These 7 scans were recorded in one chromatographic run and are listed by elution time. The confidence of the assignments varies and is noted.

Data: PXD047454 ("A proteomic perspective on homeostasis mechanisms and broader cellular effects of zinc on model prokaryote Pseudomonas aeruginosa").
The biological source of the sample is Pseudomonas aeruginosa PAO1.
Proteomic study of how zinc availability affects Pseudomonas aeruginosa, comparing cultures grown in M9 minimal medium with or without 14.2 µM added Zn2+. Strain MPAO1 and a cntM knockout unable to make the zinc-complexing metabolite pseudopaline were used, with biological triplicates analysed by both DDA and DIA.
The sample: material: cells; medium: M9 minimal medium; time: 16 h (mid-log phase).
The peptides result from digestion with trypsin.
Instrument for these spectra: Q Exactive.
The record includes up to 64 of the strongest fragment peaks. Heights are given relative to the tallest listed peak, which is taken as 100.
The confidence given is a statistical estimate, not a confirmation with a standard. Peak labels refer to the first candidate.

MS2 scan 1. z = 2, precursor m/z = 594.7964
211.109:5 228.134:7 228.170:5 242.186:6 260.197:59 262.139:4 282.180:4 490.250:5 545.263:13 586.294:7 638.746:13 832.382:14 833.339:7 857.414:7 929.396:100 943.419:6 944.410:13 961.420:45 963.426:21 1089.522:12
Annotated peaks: b8 929.396, y2 260.197, y8 961.420, y7 832.382, y9^2+ 545.263, y9 1089.522, y8-H2O 943.419, y2-H2O 242.186, b2 228.170
Ranking: {"VKENSYADIK, carrying a sodium ion in place of a proton (+21.982 Da) at an undetermined site": "possible"}

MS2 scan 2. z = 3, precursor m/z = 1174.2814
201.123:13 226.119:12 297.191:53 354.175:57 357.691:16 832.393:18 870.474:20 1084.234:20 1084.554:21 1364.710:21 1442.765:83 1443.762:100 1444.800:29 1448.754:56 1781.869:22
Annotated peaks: y13 1443.762, int. PQQ 354.175, y27^2+ 1448.754, int. PAK 297.191, b17 1781.869, y25^2+ 1364.710, y16^2+ 870.474, b2 201.123, int. PQ 226.119
Ranking: {"TVAPQQPAPQHTEAPVEPAKPMPEPSLFQ(deam)GLVK": "possible"}

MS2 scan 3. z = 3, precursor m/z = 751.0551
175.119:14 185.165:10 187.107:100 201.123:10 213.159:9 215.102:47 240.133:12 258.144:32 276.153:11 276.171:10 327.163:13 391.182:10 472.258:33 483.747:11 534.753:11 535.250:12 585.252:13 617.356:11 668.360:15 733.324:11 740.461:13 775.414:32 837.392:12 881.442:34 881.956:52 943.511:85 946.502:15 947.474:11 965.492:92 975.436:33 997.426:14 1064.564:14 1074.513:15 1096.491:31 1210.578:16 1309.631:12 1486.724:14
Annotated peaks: a2 187.107, y9 943.511, b2 215.102, y17^2+ 881.442, y9^2+ 472.258, y7 775.414, y2-H2O 258.144, b10 1096.491, b9 997.426, int. PAGT 327.163, y2 276.153, y5 617.356, y3 391.182, int. FK 276.171, int. VI-CO 185.165, int. VI 213.159
Ranking: {"DVFKPGSDEVIVPAGTLIDEK + a sodium ion in place of a proton (+21.982 Da) (site open)": "possible"}

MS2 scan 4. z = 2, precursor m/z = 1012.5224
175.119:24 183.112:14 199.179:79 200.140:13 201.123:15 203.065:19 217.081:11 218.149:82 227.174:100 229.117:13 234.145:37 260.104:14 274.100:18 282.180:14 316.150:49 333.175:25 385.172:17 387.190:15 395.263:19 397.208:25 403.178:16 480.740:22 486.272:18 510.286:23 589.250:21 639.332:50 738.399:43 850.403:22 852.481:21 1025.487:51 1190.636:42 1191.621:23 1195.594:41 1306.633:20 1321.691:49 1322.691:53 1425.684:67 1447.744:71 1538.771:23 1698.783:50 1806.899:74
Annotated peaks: b2 227.174, y2 218.149, a2 199.179, b16 1806.899, b13 1447.744, y13 1425.684, y9 1025.487, y15 1698.783, y3-NH3 316.150, y11 1195.594, int. EGIP 397.208, y3 333.175, y14 1538.771, y12-H2O 1306.633, b4 486.272, y2-NH3 201.123, int. VC(cam) 260.104, int. LD 229.117, y2-H2O 200.140
Ranking: {"LIVC(cam)ITEGIPTLDMLDAK, carrying a sodium ion in place of a proton (+21.982 Da) at an undetermined site": "probable"}

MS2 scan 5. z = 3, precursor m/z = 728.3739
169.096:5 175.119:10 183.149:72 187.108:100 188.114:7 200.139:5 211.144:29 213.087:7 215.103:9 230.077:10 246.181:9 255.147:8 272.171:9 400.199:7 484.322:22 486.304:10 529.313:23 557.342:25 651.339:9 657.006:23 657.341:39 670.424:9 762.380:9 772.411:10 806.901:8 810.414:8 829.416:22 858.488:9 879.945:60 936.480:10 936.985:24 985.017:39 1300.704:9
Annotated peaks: a2 187.108, int. PL-CO 183.149, y15^2+ 879.945, y17^3+ iso1 657.341, y17^2+ 985.017, int. PL 211.144, y17^3+ 657.006, y4 529.313, y14^2+ 829.416, y16^2+ 936.480, y2 246.181, b2 215.103, b14-NH3^2+ 762.380, a2 iso1 188.114
Ranking: {"DVPLTDIEGLISQHNPWVK with a sodium ion in place of a proton (+21.982 Da); the site is not settled": "possible"}

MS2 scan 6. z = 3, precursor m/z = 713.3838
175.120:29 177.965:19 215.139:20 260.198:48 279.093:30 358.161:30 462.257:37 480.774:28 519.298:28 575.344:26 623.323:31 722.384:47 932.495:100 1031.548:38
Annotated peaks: y8 932.495, y2 260.198, b7 722.384, y4 462.257, int. DEL 358.161, y5 575.344
Ranking: {"APTPQQVVQGTVDELLSDIK": "probable"}

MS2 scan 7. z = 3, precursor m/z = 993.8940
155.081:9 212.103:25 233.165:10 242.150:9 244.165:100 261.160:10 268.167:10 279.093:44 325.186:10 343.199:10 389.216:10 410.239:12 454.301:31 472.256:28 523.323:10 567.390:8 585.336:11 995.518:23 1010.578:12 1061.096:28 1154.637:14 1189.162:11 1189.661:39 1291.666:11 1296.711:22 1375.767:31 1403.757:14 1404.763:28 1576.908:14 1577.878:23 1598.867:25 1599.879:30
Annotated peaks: y2 244.165, y4 454.301, y15 iso1 1599.879, b4-H2O 472.256, y21^2+ 1061.096, y15 1598.867, int. PAAGL 410.239, y9 1010.578, y24^2+ 1189.162, b5-H2O 585.336, int. PAAGLL 523.323, b3 389.216, a2 233.165, int. IQT 343.199, int. IQT-H2O 325.186, int. LPG 268.167, b2 261.160, int. PG 155.081, int. IQ 242.150, y5 567.390
Ranking: {"FIQTIAGQPAAGLLPGIVEASLNELPIPK plus a sodium ion in place of a proton (+21.982 Da), site not determined": "possible"}